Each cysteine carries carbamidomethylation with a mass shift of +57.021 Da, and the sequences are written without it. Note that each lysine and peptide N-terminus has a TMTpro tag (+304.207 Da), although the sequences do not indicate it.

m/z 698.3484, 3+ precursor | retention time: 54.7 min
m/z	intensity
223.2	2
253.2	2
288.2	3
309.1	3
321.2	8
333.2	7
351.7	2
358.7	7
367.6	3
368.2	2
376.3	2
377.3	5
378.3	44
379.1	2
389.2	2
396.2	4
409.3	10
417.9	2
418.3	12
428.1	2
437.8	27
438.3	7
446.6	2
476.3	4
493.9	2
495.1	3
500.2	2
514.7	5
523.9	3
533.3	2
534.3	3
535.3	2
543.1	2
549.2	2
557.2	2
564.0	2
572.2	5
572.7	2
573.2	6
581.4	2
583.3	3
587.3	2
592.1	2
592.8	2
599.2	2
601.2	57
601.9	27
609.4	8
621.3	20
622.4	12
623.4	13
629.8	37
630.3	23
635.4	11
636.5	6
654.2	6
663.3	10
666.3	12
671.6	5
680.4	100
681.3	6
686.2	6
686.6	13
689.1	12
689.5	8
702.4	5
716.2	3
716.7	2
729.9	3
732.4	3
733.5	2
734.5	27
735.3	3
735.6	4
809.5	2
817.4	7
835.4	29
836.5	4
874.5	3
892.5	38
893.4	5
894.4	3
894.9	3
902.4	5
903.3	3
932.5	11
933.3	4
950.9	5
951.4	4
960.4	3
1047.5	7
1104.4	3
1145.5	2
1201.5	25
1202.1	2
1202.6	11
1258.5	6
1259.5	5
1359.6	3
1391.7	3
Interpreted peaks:
288.2: y2 +LR
389.2: y3 +T
476.3: y4 +S
702.4: y6 +PE
351.7: y6^2
817.4: y7 +D
409.3: y7^2
932.5: y8 +D
1047.5: y9 +D
1201.5: y11 +PG
601.2: y11^2
1258.5: y12 +G
629.8: y12^2
1359.6: y13 +T
680.4: y13^2
729.9: y14^2 +V
376.3: b1 +A
534.3: b3 +GT
635.4: b4 +T
734.5: b5 +V
835.4: b6 +T
418.3: b6^2
892.5: b7 +G
523.9: b9^2 +PG
581.4: b10^2 +D
1391.7: b12 +DD
809.5: b14^2 +PE
587.3: y5-18
874.5: b7-18
621.3: y12-17^2 or y12-18^2
636.5: b4 isotope
735.3: b5 isotope
836.5: b6 isotope
893.4: b7 isotope
933.3: y8 isotope
1259.5: y12 isotope
Match: AGTTVTGPGDDDPESTLR
Estimated confidence: 0.99
Could also be: none
Molecular formula: C80[13C]7H142N22[15N]2O35
Precursor mass error: -0.5 ppm
Protein match: Lipoprotein (KY5_5034c, A0A291QEL8)
Residues: 117-134
Precursor neutral mass: 2092.023 Da

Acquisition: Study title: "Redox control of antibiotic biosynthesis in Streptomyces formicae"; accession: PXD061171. The specimen is from Streptomyces formicae. Sample conditions: material: whole-cell biomass; medium: SFM agar; time: 5 days growth. Protein digestion was performed with trypsin. Acquisition: CID on Orbitrap Eclipse. Low-resolution MS/MS; allow 0.5 m/z on fragment masses.